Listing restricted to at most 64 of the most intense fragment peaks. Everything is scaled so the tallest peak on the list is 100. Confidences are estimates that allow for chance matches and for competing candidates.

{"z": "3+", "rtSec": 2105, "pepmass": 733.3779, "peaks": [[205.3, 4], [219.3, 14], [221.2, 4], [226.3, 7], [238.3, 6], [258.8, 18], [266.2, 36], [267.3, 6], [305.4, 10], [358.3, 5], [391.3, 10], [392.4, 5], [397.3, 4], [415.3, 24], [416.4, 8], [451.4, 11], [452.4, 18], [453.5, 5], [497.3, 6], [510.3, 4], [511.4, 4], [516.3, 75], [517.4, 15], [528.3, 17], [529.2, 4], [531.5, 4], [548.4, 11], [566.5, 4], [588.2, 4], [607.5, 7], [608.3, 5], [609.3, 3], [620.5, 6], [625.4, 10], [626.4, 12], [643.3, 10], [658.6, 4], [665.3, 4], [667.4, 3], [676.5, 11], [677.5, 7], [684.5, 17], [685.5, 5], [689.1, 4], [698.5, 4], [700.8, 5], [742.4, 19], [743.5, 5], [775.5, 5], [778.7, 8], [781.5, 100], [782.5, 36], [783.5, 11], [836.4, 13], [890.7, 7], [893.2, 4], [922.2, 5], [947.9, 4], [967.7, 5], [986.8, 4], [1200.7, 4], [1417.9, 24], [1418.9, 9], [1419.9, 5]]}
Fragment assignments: 258.8 y4++, 358.3 b3, 391.3 y7++, 397.3 b4-H2O, 415.3 b4, 416.4 b4 M+1, 510.3 b5-H2O, 516.3 y4, 517.4 y4 M+1, 528.3 b5, 529.2 b5 M+1, 607.5 y8++, 625.4 b6-H2O, 626.4 b6-NH3, 643.3 b6, 667.4 y6-NH3, 684.5 y6, 685.5 y6 M+1, 742.4 b7, 743.5 b7 M+1, 778.7 y11++, 781.5 y7, 782.5 y7 M+1, 836.4 y12++, 890.7 b14++, 1417.9 b10, 1418.9 b10 M+1
Suggested sequence: [+42.0106]-SNNGLDVQDK[+304.2054]PPAPPM[+15.9949]R (prob. 0.99)
Elemental formula: C86[13C]7H152N27[15N]O31S
Theoretical neutral mass: 2197.1104 Da
Explained intensity: 64%
Order not shown by the fragments: S1-N3, Q8-D9, P12-A13, P15-R17

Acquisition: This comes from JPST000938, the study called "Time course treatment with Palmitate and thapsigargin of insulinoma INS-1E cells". The sample was taken from Rattus rattus. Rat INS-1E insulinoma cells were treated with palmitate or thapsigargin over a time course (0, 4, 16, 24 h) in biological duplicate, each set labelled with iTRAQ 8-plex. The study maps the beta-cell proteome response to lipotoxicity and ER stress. Experimental condition: material: INS-1E insulinoma cells; strain: INS-1E. Proteins were digested with trypsin. Fragmentation by CID; spectra measured on LTQ Orbitrap Velos. Expect fragment mass errors of up to 0.5 m/z.